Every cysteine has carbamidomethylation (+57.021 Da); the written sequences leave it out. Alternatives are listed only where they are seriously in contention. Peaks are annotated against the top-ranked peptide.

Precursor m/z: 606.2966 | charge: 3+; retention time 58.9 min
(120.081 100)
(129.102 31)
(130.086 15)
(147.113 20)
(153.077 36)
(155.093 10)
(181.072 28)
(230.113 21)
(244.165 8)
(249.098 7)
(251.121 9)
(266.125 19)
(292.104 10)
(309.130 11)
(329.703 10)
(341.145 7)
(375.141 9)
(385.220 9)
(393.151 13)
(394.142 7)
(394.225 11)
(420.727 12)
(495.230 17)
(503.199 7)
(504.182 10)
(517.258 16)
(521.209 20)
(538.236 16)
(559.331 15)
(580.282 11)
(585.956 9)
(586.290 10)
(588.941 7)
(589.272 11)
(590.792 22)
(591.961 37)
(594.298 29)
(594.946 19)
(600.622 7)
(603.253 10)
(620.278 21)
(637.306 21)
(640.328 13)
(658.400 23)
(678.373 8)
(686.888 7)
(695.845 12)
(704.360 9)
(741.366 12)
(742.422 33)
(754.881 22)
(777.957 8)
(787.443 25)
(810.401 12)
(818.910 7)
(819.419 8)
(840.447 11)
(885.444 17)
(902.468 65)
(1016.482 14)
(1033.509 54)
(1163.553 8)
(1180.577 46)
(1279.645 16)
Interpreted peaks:
mz,ion
147.113,y1+ +K
559.331,y4+ +RQQ
658.400,y5+ +V
329.703,y5++
787.443,y6+ +E
394.225,y6++
902.468,y7+ +D
1033.509,y8+ +M
517.258,y8++
1180.577,y9+ +F
590.792,y9++
1279.645,y10+ +V
640.328,y10++
704.360,y11++ +Q
754.881,y12++ +T
818.910,y13++ +Q
181.072,b1+ +(+43.01)-H
309.130,b2+ +Q
538.236,b4+ +TQ
637.306,b5+ +V
129.102,y1-H2O+
130.086,y1-NH3+
385.220,y6-H2O++
885.444,y7-NH3+
1016.482,y8-NH3+
1163.553,y9-NH3+
695.845,y11-NH3++
810.401,y13-NH3++
292.104,b2-NH3+
393.151,b3-NH3+
521.209,b4-NH3+
620.278,b5-NH3+
153.077,a1+
600.622,precursor-NH3+++
230.113,internal-QT
394.142,internal-FMD
120.081,imm(F)
819.419,y13++ isotope
First choice: (+43.01)-HQTQVFMDEVRQQK (confidence 90%)
PTMs: carbamylation on the N-terminus
Chemical formula: C76H121N25O25S
Monoisotopic mass: 1815.8686 Da
Bond coverage: 11 of 13
Taxon: Trichoplusia ni
Precursor neutral mass: 1815.868 Da
Residues the ladder does not order: R11-Q13

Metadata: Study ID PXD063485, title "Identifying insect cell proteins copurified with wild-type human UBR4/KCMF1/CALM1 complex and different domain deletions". Source species: Trichoplusia ni. Recorded for this sample: strain: High Five cells; material: purified recombinant human UBR4/KCMF1/CALM1 complex with copurified insect proteins; extract: HisTrap affinity and size-exclusion purification. The digesting enzyme was trypsin. The fragmentation method was HCD, and the measurements were made on Orbitrap Exploris 480.